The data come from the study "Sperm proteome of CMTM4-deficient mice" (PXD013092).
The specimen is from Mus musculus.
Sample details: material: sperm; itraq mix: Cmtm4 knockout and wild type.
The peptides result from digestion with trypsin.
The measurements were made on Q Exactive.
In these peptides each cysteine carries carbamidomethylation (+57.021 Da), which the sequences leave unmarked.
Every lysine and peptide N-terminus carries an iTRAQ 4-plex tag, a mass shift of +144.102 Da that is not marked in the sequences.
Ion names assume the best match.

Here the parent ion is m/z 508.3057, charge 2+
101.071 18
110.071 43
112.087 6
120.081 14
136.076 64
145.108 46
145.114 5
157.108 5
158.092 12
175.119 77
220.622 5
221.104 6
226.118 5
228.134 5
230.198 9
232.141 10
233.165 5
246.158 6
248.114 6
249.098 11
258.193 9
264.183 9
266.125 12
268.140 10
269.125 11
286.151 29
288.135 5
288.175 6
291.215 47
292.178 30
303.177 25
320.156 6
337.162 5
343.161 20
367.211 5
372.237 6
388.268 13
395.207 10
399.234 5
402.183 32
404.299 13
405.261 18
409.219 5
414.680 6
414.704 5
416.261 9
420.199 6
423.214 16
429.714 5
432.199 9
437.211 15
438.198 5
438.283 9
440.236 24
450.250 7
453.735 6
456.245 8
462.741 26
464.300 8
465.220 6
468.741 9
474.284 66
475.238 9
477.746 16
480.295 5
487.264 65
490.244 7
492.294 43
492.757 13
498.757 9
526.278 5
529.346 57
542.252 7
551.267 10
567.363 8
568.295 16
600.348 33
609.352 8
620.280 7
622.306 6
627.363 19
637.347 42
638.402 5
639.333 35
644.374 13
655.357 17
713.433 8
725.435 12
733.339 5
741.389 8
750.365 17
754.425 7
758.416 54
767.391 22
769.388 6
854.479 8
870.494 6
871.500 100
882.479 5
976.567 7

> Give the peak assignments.
m/z 175.119: y1 +R
m/z 303.177: y2 +Q
m/z 416.261: y3 +I
m/z 529.346: y4 +L
m/z 644.374: y5 +D
m/z 758.416: y6 +N
m/z 258.193: b1 +L
m/z 372.237: b2 +N
m/z 487.264: b3 +D
m/z 600.348: b4 +L
m/z 713.433: b5 +I
m/z 157.108: y1-18
m/z 158.092: y1-17
m/z 286.151: y2-17
m/z 399.234: y3-17
m/z 741.389: y6-17
m/z 230.198: a1
m/z 343.161: int. NDL
m/z 456.245: int. NDLI
m/z 101.071: imm(Q)
m/z 112.087: imm(R-17)
m/z 145.108: intact tag

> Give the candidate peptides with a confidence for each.
LNDLIQR
Est. probability: 99%

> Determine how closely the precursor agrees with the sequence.
The computed m/z is 508.3045; the error is therefore +2.4 ppm.

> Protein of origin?
Pericentriolar material 1 protein (Pcm1, Q9R0L6), residues 342 to 348; the same sequence is also encoded elsewhere (other genes: 1).

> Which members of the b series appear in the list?
b1, b2, b3, b4 and b5.